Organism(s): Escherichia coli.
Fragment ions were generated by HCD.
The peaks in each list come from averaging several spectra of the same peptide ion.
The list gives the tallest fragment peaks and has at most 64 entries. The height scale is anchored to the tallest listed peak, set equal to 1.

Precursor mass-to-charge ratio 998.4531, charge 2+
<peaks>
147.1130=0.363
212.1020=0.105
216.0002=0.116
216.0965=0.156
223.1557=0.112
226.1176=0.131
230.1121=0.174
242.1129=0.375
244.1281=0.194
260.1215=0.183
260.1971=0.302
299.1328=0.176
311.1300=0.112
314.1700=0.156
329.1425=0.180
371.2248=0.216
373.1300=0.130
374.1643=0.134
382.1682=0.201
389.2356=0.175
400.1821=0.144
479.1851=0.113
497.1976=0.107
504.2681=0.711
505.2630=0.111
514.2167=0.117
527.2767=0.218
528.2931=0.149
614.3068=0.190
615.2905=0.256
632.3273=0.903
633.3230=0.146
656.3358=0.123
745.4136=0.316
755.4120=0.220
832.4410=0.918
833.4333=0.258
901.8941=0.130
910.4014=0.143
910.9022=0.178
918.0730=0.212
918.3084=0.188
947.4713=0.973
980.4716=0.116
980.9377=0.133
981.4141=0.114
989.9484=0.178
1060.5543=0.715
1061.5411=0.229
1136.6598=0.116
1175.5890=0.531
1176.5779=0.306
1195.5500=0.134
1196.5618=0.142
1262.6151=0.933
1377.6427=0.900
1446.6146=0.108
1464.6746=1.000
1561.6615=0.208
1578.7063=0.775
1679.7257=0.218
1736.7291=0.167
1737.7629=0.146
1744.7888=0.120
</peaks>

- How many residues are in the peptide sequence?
  It contains 19 residues.

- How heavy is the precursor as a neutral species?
  Subtract 1.00728 from the m/z and multiply the result by 2: 1994.892 Da.

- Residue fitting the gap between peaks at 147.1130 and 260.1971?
  The separation is 113.0841, consistent with leucine or isoleucine (L/I) at residue mass 113.0841.

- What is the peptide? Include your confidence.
  - ASTGTNSDSDLDSIQDEIK (99%)

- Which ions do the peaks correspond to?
  y1 = 147.11, int. TN = 216.10, b3-H2O = 242.11, b3 = 260.12, y2 = 260.20, b4-H2O = 299.13, y3-H2O = 371.22, int. TGTN = 374.16, y3 = 389.24, b5-H2O = 400.18, y4 = 504.27, y4 M+1 = 505.26, y5 = 632.33, y5 M+1 = 633.32, y6 = 745.41, y7 = 832.44, y7 M+1 = 833.43, y17-NH3++ = 910.90, y8 = 947.47, precursor-NH3++ = 989.95, y9 = 1060.55, y9 M+1 = 1061.54, y10 = 1175.59, y10 M+1 = 1176.58, y11 = 1262.62, y12 = 1377.64, y13 = 1464.67, y14 = 1578.71, b17 = 1736.73

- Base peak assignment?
  Identity of m/z 1464.6746: y13 - the last 13 residues (SDSDLDSIQDEIK), charge 1+.

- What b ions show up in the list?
  b3 and b17.

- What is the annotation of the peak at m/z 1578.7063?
  m/z 1578.7063 corresponds to y14, i.e. the last 14 residues (NSDSDLDSIQDEIK), charge 1+.

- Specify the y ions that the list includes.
  y1, y2, y3, y4, y5, y6, y7, y8, y9, y10, y11, y12, y13 and y14.